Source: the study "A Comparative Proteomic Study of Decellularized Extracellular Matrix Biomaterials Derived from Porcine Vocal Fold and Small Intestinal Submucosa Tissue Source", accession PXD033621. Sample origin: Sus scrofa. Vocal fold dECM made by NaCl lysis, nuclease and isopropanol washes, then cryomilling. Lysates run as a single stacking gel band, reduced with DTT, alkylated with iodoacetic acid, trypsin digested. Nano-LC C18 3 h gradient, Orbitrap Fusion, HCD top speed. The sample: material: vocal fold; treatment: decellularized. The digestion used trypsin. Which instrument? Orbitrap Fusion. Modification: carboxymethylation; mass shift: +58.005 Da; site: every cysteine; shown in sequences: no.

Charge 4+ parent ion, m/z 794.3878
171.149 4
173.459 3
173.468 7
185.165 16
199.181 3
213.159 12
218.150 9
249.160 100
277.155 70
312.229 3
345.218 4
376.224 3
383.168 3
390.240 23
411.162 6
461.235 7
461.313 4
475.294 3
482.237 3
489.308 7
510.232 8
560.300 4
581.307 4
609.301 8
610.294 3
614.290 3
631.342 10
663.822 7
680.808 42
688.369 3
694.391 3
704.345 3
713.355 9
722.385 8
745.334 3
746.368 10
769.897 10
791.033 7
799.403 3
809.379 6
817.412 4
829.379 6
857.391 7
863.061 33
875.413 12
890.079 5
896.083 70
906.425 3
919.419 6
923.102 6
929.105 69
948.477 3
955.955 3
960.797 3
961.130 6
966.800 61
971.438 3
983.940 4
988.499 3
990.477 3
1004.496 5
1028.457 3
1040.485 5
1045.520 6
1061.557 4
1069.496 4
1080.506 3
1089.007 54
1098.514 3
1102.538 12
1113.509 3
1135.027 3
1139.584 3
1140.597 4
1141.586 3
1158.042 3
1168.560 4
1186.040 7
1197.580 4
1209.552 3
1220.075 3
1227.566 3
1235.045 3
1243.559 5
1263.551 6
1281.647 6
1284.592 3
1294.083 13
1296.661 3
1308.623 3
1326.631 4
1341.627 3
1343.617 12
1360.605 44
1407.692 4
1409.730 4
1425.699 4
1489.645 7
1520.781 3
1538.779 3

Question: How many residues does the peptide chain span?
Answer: Peptide length = 29 residues.

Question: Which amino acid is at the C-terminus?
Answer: Lysine [K].

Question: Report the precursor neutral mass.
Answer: Take the m/z, subtract 1.00728, multiply what remains by 4, and you get 3173.522 Da.

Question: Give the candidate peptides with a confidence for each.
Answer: YLIVVTDGHPLEGYKEPCGGLEDAVNEAK [very strong]

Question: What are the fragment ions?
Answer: internal IV-CO = 185.17; internal IV = 213.16; y2 = 218.15; a2 = 249.16; b2 = 277.16; internal IVV = 312.23; b3 = 390.24; internal TDGH = 411.16; y4 = 461.24; a4 = 461.31; b4 = 489.31; y5 = 560.30; y6 = 631.34; y13^2 = 680.81; internal PLEGYK = 688.37; y14^2 = 745.33; y7 = 746.37; y22^3 = 791.03; y15^2 = 809.38; y23^3 = 829.38; y8-H2O = 857.39; y24^3 = 863.06; y8 = 875.41; y25^3 = 896.08; y17^2 = 919.42; y26^3 = 929.11; y27^3 = 966.80; y18^2 = 983.94; y9 = 988.50; y28^3 = 1004.50; y19^2 = 1040.49; y10 = 1045.52; y20-NH3^2 = 1080.51; y20^2 = 1089.01; y11 = 1102.54; y22^2 = 1186.04; y23-NH3^2 = 1235.05; y23^2 = 1243.56; y12 = 1263.55; y24^2 = 1294.08; y25^2 = 1343.62; y13 = 1360.61; y14 = 1489.65

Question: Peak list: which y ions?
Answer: y2, y4, y5, y6, y7, y8, y9, y10, y11, y12, y13, y14, y15, y17, y18, y19, y20, y22, y23, y24, y25, y26, y27 and y28.

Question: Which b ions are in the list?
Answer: b2, b3 and b4.

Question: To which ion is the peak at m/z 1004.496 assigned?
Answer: Ion y28^3 is the peak at m/z 1004.496: the last 28 residues (LIVVTDGHPLEGYKEPCGGLEDAVNEAK), charge 3+.

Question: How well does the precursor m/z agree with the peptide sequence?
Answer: theoretical_mz=794.3880; error=-0.2 ppm.